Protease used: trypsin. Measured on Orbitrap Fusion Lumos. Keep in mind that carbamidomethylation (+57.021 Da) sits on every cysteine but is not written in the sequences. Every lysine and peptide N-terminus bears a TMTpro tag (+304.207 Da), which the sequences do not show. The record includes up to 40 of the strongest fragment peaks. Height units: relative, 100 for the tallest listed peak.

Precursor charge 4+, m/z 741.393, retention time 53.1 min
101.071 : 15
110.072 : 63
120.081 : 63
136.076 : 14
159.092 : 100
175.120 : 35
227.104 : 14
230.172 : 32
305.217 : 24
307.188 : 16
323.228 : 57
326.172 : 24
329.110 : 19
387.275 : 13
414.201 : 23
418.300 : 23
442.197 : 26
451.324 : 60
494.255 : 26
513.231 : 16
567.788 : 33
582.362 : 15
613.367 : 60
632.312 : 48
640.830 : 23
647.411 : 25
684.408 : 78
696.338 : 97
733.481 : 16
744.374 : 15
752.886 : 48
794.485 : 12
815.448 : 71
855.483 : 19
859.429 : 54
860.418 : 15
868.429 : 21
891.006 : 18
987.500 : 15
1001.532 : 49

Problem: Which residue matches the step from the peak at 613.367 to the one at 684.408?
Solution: The spacing of 71.041 matches alanine (A), whose residue mass is 71.037.

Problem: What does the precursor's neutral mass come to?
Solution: 2961.543 Da, where the mass equals 4 times (m/z − 1.00728).

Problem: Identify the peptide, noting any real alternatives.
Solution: WSGSHQFEQLSGSILWMAPEVIR
Probability correct: 99%
Also possible: none

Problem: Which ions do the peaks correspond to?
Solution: 101.071 (imm(Q)), 110.072 (imm(H)), 120.081 (imm(F)), 159.092 (imm(W)), 175.120 (y1), 227.104 (internal-PE), 305.217 (intact tag), 307.188 (y5++), 326.172 (internal-PEV), 387.275 (y3), 494.255 (b6++), 567.788 (b7++), 613.367 (y5), 632.312 (b8++), 684.408 (y6), 696.338 (b9++), 744.374 (b10-NH3++), 752.886 (b10++), 815.448 (y7), 859.429 (b5), 868.429 (b13++), 987.500 (b6), 1001.532 (y8)

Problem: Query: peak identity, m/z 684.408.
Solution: The annotation at m/z 684.408 is y6, which stands for the last 6 residues (APEVIR), charge 1+.